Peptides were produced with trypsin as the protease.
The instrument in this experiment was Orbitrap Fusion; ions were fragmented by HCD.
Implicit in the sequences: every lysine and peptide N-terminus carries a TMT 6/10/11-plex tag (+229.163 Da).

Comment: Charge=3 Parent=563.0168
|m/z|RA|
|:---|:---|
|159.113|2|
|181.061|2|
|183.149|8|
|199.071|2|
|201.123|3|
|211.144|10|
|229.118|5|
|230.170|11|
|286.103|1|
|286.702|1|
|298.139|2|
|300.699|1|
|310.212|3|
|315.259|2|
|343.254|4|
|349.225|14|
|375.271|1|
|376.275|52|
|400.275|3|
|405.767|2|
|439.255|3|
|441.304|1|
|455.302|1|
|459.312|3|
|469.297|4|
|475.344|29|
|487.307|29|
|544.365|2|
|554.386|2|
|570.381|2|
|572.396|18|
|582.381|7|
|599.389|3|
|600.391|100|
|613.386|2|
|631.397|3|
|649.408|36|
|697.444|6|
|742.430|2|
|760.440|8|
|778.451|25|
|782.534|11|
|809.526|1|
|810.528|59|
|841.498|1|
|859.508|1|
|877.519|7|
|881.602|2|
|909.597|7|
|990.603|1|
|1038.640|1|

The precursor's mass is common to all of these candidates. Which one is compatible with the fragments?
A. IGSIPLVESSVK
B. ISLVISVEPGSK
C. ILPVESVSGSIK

Candidate A, IGSIPLVESSVK. For the b and y ions, the match counts are 14 for A, 2 for B and 2 for C.

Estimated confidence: 99%
Fragment assignments:
376.28 y1+
475.34 y2+
649.41 y4+
778.45 y5+
877.52 y6+
990.60 y7+
343.25 b1+
400.28 b2+
487.31 b3+
600.39 b4+
697.44 b5+
810.53 b6+
909.60 b7+
1038.64 b8+
544.37 y3-H2O+
631.40 y4-H2O+
760.44 y5-H2O+
859.51 y6-H2O+
469.30 b3-H2O+
582.38 b4-H2O+
315.26 a1+
459.31 a3+
572.40 a4+
782.53 a6+
881.60 a7+
183.15 IP-CO internal
201.12 SI internal
211.14 IP internal
229.12 VE internal
310.21 PLV internal
439.26 PLVE internal
230.17 cleaved tag